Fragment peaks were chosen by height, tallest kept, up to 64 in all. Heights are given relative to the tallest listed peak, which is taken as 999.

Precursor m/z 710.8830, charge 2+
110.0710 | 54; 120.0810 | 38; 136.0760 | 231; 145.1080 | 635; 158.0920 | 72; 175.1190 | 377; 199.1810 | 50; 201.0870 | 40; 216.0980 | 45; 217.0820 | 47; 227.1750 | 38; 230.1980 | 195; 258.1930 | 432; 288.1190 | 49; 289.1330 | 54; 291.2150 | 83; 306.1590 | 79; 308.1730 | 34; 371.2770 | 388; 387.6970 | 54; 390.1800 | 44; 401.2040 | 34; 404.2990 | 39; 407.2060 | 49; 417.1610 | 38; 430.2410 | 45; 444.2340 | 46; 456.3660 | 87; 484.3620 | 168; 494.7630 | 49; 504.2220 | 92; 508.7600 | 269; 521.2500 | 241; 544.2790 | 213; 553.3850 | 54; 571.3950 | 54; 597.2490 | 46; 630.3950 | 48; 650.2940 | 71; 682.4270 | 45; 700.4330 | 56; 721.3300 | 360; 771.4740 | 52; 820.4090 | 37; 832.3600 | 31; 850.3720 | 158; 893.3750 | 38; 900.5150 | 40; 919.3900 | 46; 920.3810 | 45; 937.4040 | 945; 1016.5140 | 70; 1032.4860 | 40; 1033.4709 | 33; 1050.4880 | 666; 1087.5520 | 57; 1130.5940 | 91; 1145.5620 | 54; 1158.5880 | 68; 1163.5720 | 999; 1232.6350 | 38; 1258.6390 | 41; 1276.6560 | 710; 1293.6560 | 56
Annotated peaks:
y1: 175.1190
y2: 306.1590
y3: 407.2060
y4: 521.2500
y5: 650.2940
y6: 721.3300
y7: 850.3720
y8: 937.4040
y9: 1050.4880
y10: 1163.5720
b1: 258.1930
b2: 371.2770
b3: 484.3620
b4: 571.3950
b5: 700.4330
b6: 771.4740
b7: 900.5150
y1-NH3: 158.0920
y2-NH3: 289.1330
y3-NH3: 390.1800
y4-NH3: 504.2220
y7-H2O: 832.3600
y8-H2O: 919.3900
y8-NH3: 920.3810
y9-H2O: 1032.4860
y9-NH3: 1033.4709
y10-H2O: 1145.5620
b4-H2O: 553.3850
b5-H2O: 682.4270
a1: 230.1980
a3: 456.3660
internal LI-CO: 199.1810
internal EA: 201.0870
internal NT: 216.0980
internal SE: 217.0820
internal LI: 227.1750
internal SEA: 288.1190
internal ISEA: 401.2040
internal SEAE: 417.1610
cleaved tag: 145.1080
Best match: (+144.10)-ILISEAENTMR, probability 99%
PTMs: an iTRAQ 4-plex tag on the N-terminus
Theoretical neutral mass: 1419.7513 Da
Intensity explained: 74%
Bonds covered: 10 of 10
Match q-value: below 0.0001
Observed mass: 1419.751 Da
Residues whose order the peaks leave open: none

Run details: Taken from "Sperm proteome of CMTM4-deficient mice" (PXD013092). The biological source of the sample is Mus musculus. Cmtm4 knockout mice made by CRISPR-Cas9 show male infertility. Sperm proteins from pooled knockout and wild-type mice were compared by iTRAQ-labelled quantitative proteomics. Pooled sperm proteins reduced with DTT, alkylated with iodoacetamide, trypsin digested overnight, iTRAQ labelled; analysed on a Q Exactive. The proteins were cleaved with trypsin. The data come from Q Exactive.